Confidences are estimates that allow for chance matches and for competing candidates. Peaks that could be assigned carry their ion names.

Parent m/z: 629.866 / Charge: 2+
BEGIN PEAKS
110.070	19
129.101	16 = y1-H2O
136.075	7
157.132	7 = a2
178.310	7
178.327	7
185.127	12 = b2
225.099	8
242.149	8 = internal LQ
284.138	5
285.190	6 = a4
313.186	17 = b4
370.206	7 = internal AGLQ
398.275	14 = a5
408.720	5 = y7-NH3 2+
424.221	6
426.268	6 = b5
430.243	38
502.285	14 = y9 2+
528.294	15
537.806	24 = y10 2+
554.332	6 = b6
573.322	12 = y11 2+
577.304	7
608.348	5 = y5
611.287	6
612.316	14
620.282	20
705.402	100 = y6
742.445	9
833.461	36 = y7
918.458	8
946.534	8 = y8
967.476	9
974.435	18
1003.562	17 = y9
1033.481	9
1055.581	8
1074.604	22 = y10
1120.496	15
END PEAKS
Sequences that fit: {"LAAGLQPFTGRK": 0.99}
Modifications: none
Explained intensity: 59%

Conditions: The study covers Yarrowia lipolytica and Rhodotorula toruloides. Recorded for this sample: strain: IFO0880; material: cells; method: label-free data-dependent acquisition, Orbitrap Fusion Lumos. The enzyme used for digestion was trypsin. Spectra were acquired by HCD fragmentation.